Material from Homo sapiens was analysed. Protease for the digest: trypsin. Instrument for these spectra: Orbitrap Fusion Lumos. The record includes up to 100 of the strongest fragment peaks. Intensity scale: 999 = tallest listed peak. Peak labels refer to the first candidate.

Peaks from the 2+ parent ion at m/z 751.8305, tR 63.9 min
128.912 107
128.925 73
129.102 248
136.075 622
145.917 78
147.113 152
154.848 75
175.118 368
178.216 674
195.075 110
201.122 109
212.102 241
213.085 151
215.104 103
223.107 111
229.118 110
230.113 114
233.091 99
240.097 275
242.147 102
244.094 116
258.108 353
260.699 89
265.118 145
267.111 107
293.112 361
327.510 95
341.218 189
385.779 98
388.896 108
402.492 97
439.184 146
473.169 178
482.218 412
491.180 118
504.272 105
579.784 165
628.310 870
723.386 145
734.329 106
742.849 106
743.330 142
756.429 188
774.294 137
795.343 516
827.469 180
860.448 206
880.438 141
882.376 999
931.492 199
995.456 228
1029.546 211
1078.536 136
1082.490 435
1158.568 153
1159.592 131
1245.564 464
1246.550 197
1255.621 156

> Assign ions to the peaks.
175.12 [y1]; 482.22 [y3]; 795.34 [y6]; 882.38 [y7]; 995.46 [y8]; 1082.49 [y9]; 1245.56 [y10]; 258.11 [b2]; 240.10 [b2-H2O]; 491.18 [b4-NH3]; 230.11 [a2]; 136.08 [imm(Y)]

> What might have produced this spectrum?
QEYSISPTDFC(cam)R (prob. 99%)

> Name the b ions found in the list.
b2.

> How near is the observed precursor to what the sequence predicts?
Calc. m/z 751.8326, error -2.9 ppm.

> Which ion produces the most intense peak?
The signal at m/z 882.376 is annotated y7: the last 7 residues (SPTDFCR), charge 1+.